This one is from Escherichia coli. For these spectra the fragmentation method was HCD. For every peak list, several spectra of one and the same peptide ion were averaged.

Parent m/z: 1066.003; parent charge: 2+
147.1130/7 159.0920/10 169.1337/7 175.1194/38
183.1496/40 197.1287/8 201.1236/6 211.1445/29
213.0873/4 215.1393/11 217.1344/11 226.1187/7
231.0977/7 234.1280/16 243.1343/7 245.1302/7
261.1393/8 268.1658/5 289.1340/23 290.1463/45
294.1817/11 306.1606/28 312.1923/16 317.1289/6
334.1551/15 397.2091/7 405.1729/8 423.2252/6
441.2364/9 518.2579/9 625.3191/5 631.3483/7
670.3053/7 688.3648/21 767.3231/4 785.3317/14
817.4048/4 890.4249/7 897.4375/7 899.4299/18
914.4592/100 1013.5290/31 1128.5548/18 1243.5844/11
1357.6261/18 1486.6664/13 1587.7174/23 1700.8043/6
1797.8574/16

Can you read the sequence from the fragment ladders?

Precursor record: m/z 1066.003 | charge 2+ | neutral mass 2129.991 Da.

y ions read from the C-terminal end; the starting point is water plus a proton (19.018):
y1 175.1194: +156.1016 = R
y2 290.1463: +115.0269 = D
y3 405.1729: +115.0266 = D
y4 518.2579: +113.0850 = L/I
y5 631.3483: +113.0904 = L/I
y6 688.3648: +57.0165 = G
y7 817.4048: +129.0400 = E
y8 914.4592: +97.0544 = P
y9 1013.5290: +99.0698 = V
y10 1128.5548: +115.0258 = D
y11 1243.5844: +115.0296 = D
y12 1357.6261: +114.0417 = N
y13 1486.6664: +129.0403 = E
y14 1587.7174: +101.0510 = T
y15 1700.8043: +113.0869 = L/I
y16 1797.8574: +97.0531 = P
Spacing between the final y ion and MH+: 333.14 = maybe F + W; order not shown

Reading, N- to C-terminus: [333.14]PLTENDDVPEGLLDDR (unresolved stretches are given as masses). Any L could be I.

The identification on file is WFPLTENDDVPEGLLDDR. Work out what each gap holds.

Gap 333.14 -> WF (333.148)
Total: 2129.991 Da calculated, 2129.991 Da from the precursor.

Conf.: 99%
Labelled peaks: immonium W at 159.0920 | int(VP-CO) at 169.1337 | y1 at 175.1194 | int(PL-CO) at 183.1496 | int(VP) at 197.1287 | int(PL) at 211.1445 | int(TE-H2O) at 213.0873 | int(LT) at 215.1393 | int(FP-CO) at 217.1344 | int(TE) at 231.0977 | int(FP) at 245.1302 | y2 at 290.1463 | int(PLT-H2O) at 294.1817 | a2 at 306.1606 | int(PLT) at 312.1923 | b2 at 334.1551 | int(PEGL) at 397.2091 | y3 at 405.1729 | int(PLTE) at 441.2364 | y4 at 518.2579 | int(PEGLLD) at 625.3191 | y5 at 631.3483 | y12-H2O++ at 670.3053 | y6 at 688.3648 | y7 at 817.4048 | y16-H2O++ at 890.4249 | y8-NH3 at 897.4375 | y16++ at 899.4299 | y8 at 914.4592 | y9 at 1013.5290 | y10 at 1128.5548 | y11 at 1243.5844 | y12 at 1357.6261 | y13 at 1486.6664 | y14 at 1587.7174 | y15 at 1700.8043 | y16 at 1797.8574